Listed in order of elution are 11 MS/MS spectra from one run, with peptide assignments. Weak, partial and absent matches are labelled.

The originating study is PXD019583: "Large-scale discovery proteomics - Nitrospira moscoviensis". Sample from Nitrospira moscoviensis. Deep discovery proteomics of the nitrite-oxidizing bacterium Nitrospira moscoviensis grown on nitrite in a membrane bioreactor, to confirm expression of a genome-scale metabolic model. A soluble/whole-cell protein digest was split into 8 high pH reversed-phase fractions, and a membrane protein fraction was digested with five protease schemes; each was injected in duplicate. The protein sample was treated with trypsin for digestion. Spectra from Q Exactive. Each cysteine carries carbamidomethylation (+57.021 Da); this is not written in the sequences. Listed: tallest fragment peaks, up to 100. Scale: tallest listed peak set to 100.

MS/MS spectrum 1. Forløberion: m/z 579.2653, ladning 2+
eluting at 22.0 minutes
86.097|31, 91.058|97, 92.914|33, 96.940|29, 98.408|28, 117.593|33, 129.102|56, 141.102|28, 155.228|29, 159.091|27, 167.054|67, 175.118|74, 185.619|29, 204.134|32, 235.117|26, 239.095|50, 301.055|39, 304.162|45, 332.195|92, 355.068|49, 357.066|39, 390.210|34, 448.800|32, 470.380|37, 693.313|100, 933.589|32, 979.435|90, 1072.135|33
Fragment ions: -
Top candidate: unassigned

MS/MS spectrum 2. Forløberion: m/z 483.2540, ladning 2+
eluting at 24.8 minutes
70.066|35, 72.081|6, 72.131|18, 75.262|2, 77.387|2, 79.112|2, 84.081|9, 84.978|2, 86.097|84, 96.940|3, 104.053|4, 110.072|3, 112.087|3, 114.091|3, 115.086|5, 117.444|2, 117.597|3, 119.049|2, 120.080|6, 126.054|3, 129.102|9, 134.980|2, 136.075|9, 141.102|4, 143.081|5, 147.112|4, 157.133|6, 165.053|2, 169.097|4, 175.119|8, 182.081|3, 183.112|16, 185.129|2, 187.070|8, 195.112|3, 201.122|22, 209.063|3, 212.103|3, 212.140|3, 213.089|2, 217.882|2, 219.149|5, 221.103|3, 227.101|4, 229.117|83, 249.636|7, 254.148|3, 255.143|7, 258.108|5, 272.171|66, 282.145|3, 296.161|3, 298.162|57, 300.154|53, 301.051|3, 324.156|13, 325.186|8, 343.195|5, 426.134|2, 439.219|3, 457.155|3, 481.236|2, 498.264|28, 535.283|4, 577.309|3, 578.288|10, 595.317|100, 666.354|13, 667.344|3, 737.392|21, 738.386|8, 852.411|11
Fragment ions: y1+ +R 175.119, y2+ +P 272.171, y4+ +PE 498.264, y4++ 249.636, y5+ +P 595.317, y5++ 298.162, y6+ +A 666.354, y7+ +A 737.392, y8+ +D 852.411, b2+ +LD 229.117, b3+ +A 300.154, y2-NH3+ 255.143, y4-NH3+ 481.236, y5-H2O+ 577.309, y5-NH3+ 578.288, b3-H2O+ 282.145, a2+ 201.122, int(AA-CO) 115.086, int(AP-CO) 141.102, int(AA) 143.081, int(AP) 169.097, int(DA) 187.070, int(PP) 195.112, int(PE) 227.101, int(DAA) 258.108, int(PPE) 324.156, P immonium 70.066, L/I immonium 86.097, R-NH3 immonium 112.087
Top candidate: LDAAPPEPR
ID confidence: 0.90
Residues the ladder does not order: P6-E7

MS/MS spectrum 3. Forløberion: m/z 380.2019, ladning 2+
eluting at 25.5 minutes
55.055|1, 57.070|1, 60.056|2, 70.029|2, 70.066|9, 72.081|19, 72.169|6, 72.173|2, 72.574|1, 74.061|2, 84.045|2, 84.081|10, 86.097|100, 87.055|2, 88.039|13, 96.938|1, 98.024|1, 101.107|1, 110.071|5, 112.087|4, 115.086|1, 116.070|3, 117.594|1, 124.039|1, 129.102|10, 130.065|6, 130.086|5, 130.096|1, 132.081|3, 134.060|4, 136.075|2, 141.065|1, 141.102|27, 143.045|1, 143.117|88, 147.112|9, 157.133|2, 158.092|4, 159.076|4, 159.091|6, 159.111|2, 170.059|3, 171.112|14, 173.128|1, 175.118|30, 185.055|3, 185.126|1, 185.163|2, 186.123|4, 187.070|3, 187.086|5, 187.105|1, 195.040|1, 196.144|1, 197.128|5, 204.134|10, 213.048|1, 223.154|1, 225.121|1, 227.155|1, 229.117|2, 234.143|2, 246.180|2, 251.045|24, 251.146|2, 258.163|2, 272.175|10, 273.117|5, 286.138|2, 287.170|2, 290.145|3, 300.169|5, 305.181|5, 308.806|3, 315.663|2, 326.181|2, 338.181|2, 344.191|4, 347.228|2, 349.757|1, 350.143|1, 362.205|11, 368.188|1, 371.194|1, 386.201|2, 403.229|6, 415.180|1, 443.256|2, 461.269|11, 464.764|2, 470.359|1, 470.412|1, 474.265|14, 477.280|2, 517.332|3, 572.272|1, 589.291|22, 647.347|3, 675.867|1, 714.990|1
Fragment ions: y1+ +R 175.118, y2+ +D 290.145, y3+ +L 403.229, y4+ +A 474.265, y5+ +D 589.291, b2+ +GL 171.112, b3+ +D 286.138, y1-NH3+ 158.092, y2-NH3+ 273.117, y3-NH3+ 386.201, a2+ 143.117, parent-H2O++ 371.194, int(AL-CO) 157.133, int(DA-CO) 159.076, int(AL) 185.126, int(DA) 187.070, int(LD) 229.117, int(DALD) 415.180, L/I immonium 86.097, D immonium 88.039, R-NH3 immonium 112.087
Top candidate: GLDALDR
ID confidence: 0.55
Lower-ranked matches: VADALDR (prob. 0.05); none of these (prob. 0.40)
The evidence is split between these peptides.

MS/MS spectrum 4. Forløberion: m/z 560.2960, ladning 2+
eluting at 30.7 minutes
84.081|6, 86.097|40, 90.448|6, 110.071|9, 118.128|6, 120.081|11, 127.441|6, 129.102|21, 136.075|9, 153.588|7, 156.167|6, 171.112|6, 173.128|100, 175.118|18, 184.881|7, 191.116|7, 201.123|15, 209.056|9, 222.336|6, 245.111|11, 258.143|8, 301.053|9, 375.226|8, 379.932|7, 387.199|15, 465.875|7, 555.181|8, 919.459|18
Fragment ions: y3+ +VEK 375.226, y9+ 919.459, b2+ +SI 201.123, b3+ +G 258.143, y1-H2O+ 129.102, y7-H2O++ 387.199, a2+ 173.128, int(IG) 171.112, K-NH3 immonium 84.081, L/I immonium 86.097
Top candidate: SIGASTDIVEK
ID confidence: 0.40
Lower-ranked matches: none of these (prob. 0.60)

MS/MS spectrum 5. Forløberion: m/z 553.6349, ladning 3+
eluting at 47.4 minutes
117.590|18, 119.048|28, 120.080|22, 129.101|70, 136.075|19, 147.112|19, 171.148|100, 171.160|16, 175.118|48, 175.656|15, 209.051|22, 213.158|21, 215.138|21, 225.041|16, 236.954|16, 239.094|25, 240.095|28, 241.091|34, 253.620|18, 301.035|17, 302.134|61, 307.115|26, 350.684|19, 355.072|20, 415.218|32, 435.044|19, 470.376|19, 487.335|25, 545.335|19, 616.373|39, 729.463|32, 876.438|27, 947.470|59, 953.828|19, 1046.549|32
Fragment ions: y1+ +K 147.112, y4+ +ERI 545.335, y7+ +TDD 876.438, y8+ +A 947.470, y9+ +V 1046.549, y1-H2O+ 129.101, a2+ 171.148, int(VSD) 302.134, int(SDVL) 415.218
Top candidate: VVSDVLVATDDERIK
ID confidence: 0.90
Species: Nitrospira moscoviensis
Residues the ladder does not order: V1-L6, T9-D11, E12-I14

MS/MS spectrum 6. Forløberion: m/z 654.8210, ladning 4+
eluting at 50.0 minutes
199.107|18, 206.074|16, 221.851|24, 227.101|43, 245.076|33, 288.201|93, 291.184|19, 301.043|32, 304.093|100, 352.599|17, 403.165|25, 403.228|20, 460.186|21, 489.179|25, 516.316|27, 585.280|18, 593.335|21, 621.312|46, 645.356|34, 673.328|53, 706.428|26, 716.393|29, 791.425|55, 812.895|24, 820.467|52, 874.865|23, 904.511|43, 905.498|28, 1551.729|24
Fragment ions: -
Top candidate: unassigned

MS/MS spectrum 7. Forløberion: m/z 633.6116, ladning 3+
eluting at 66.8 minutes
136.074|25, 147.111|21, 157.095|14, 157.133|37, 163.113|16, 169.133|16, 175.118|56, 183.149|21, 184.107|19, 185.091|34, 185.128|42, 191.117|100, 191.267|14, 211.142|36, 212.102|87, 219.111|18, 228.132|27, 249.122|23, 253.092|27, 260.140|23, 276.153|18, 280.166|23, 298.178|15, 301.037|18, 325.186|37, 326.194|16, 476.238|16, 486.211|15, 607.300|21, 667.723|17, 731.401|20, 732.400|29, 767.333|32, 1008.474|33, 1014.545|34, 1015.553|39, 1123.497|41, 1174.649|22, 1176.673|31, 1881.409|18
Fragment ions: y1+ +R 175.118, y5+ 607.300, y6+ +C 767.333, y8+ +QL 1008.474, y9+ +D 1123.497, b2+ +AF 219.111, a2+ 191.117, Y immonium 136.074
Top candidate: AFEAGYHDQLCGMLMR
ID confidence: 0.85
Lower-ranked matches: none of these (prob. 0.15)
Species: Nitrospira moscoviensis
Residues the ladder does not order: A1-F2, E3-H7, Q9-L10, G12-M15

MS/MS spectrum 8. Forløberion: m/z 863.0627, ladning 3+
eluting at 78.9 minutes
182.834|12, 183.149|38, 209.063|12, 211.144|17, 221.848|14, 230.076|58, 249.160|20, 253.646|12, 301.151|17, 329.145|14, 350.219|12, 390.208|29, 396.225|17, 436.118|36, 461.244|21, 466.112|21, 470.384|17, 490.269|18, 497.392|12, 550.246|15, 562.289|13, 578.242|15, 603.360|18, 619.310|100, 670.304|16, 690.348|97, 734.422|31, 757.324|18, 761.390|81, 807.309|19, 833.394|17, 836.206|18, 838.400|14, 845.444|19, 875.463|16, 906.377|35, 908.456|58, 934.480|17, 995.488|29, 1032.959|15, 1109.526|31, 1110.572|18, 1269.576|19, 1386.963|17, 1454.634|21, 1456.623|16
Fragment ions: -
Top candidate: no reliable match

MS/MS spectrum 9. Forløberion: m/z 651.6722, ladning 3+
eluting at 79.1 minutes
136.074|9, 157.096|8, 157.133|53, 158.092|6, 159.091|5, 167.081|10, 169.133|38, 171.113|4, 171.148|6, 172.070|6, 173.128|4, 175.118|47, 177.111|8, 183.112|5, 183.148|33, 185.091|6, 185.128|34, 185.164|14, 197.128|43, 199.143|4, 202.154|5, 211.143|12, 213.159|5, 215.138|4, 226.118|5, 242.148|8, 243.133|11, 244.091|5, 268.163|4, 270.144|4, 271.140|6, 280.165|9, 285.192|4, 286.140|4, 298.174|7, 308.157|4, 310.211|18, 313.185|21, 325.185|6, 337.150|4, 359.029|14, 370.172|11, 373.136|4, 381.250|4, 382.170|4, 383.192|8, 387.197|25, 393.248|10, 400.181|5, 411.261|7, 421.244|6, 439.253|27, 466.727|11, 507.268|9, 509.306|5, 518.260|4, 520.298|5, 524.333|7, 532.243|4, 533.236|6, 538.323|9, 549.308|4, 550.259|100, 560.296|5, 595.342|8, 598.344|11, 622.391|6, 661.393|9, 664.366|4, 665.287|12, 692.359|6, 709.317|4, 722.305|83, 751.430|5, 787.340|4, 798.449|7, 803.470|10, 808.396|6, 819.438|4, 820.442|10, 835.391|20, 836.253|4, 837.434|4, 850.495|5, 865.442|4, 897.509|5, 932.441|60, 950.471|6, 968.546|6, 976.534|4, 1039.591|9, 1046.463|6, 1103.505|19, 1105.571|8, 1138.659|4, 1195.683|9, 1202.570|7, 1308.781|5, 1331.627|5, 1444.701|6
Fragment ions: -
Top candidate: unidentified
Several fragments fit a peptide of similar m/z: GVNEEWAPIPSLLGVAAVHHHLVR, 4+, precursor 651.10. Ions: b2+ 157.096, y1+ 175.118, b3+ 271.140, b4+ 400.181, y4+ 524.333, y5+ 661.393, y6+ 798.449, y9+ 1039.591, y10+ 1138.659, y11+ 1195.683

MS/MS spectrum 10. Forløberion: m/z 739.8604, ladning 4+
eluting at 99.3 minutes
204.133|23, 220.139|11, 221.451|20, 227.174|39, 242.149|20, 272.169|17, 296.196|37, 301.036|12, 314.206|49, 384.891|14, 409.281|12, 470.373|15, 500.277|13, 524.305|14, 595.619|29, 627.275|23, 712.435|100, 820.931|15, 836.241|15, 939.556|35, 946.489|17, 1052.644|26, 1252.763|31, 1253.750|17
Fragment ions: -
Top candidate: no reliable match
Several fragments fit a peptide of similar m/z: IISLLNLPAVLQGK, 2+, precursor 739.97. Ions: y2+ 204.133, b2+ 227.174, b3+ 314.206, y7+ 712.435, y9+ 939.556, y10+ 1052.644, y12+ 1252.763

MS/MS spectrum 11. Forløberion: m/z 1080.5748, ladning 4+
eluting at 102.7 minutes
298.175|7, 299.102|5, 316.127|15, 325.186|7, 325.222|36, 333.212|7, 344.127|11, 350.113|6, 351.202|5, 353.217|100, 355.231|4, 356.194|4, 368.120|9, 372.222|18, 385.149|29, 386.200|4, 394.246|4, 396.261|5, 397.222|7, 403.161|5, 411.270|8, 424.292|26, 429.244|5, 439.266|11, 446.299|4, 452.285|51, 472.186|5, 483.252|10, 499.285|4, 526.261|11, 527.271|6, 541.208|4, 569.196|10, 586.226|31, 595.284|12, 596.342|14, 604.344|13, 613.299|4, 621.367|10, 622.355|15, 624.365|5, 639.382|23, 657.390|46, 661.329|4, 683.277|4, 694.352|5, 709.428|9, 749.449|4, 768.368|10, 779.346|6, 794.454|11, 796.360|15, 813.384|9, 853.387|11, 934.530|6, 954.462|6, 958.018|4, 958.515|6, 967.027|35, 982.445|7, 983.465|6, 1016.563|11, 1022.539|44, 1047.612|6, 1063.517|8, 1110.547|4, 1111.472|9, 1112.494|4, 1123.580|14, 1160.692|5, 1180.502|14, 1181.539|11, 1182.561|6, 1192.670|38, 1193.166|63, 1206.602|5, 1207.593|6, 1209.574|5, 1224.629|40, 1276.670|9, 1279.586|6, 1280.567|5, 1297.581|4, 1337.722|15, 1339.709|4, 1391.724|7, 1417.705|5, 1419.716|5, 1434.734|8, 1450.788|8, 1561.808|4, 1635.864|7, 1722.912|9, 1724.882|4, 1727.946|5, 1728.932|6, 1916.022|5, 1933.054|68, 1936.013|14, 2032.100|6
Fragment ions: -
Top candidate: no confident match